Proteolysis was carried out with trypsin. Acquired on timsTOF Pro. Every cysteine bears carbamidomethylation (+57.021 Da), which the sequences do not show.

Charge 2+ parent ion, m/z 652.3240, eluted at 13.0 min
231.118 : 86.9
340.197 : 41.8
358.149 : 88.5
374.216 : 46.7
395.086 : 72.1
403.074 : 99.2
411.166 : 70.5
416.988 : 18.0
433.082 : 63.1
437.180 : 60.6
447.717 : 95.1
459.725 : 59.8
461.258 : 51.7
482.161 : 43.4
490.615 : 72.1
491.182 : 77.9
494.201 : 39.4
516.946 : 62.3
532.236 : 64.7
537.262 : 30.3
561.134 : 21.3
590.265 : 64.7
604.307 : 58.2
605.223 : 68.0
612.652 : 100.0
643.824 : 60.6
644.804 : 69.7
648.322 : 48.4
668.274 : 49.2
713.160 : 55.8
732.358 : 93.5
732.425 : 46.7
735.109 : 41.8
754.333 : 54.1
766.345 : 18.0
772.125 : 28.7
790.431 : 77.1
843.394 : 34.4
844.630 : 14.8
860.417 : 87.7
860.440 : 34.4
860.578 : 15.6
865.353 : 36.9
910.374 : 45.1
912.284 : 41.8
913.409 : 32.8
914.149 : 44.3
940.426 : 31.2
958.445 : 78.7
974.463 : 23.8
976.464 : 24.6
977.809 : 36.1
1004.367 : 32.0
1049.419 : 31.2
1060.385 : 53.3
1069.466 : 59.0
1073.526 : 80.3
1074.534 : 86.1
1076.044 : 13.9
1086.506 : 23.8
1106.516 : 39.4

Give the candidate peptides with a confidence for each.
MVVNQQTEQAR
Estimated probability: 0.99

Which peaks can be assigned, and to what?
231.12 -> b_2 | 374.22 -> y_3 | 537.26 -> y_9++ | 604.31 -> y_5 | 643.82 -> precursor-NH3++ | 732.36 -> y_6 | 843.39 -> y_7-NH3 | 860.42 -> y_7 | 913.41 -> b_8-NH3 | 974.46 -> y_8 | 1073.53 -> y_9 | 1074.53 -> y_9 isotope

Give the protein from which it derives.
Selenoprotein P N-terminal domain-containing protein (selenop, A0A8C9WXN6, Sander lucioperca), residues 87 to 97.

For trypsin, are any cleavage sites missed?
Zero.